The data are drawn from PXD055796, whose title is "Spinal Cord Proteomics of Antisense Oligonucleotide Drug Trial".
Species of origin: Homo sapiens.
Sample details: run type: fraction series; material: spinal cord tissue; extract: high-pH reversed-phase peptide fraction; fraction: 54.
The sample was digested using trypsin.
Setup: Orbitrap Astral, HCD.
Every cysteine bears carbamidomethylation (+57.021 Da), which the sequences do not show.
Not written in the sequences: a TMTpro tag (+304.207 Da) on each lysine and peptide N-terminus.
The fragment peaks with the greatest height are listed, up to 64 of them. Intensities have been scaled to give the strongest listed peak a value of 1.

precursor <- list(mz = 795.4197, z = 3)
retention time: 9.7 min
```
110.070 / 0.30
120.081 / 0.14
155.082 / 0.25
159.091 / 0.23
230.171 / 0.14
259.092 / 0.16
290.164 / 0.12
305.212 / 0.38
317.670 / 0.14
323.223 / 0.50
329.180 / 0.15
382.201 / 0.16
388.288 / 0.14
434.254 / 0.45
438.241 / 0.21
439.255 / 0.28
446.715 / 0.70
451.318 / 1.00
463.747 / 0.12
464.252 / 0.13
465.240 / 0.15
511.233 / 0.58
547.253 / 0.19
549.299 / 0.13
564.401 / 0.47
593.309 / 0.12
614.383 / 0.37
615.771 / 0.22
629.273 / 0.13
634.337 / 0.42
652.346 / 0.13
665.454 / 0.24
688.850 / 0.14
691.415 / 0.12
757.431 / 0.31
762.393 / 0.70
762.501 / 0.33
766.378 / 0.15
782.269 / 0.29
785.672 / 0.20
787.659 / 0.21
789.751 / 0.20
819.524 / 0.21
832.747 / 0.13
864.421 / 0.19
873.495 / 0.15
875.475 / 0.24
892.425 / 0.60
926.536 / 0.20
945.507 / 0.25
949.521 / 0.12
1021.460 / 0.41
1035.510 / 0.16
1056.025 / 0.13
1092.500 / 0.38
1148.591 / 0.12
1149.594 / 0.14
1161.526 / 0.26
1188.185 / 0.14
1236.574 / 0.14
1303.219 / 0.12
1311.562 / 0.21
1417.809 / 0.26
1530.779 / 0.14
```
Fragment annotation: 451.318 -> y1 +K; 564.401 -> y2 +L; 665.454 -> y3 +T; 762.501 -> y4 +P; 819.524 -> y5 +G; 434.254 -> b1 +E; 634.337 -> b3 +AE; 892.425 -> b5 +EE; 1021.460 -> b6 +E; 1092.500 -> b7 +A; 1161.526 -> b8-H2O; 864.421 -> a5; 789.751 -> precursor-NH3(3+); 305.212 -> whole tag
Proposed peptide: EAEEEEASCLLGPTLK (0.99)
Modified residues: only the fixed ones
Protein's organism: Homo sapiens
Residues the ladder does not order: A2-E3, S8-L11